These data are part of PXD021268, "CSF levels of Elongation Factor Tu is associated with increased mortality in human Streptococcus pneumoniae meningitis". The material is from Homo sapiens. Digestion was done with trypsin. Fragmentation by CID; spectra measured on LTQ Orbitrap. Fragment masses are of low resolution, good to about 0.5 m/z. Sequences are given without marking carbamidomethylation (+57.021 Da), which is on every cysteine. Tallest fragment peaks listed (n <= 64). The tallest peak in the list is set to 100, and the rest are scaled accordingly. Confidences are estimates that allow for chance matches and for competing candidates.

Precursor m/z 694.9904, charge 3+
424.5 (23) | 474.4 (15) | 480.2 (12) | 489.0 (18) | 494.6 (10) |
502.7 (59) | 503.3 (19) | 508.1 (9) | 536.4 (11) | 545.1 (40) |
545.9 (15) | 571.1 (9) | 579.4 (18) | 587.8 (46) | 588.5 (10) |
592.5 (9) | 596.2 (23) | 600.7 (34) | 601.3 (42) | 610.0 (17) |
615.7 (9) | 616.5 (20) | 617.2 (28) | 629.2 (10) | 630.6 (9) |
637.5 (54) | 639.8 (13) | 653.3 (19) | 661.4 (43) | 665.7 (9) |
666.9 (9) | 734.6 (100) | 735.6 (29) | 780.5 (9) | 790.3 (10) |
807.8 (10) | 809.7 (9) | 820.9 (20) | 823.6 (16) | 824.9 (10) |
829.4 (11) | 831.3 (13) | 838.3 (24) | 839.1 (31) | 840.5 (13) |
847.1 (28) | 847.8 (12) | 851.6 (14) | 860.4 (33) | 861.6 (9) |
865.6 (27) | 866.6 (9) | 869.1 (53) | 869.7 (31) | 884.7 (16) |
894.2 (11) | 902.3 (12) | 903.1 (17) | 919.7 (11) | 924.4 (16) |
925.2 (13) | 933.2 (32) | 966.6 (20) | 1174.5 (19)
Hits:
- AFQPFFVELTMPYSVIR with a calcium ion in place of two protons (+37.947 Da); the site is not settled, good, 90%
Neutral mass: 2081.949 Da
Assigned peaks:
474.4 y4
502.7 b8^2+
610.0 b10^2+
637.5 y5
734.6 y6
735.6 y6 13C
820.9 y13^2+
865.6 y7
866.6 y7 13C
869.1 y14^2+
933.2 y15^2+
966.6 y8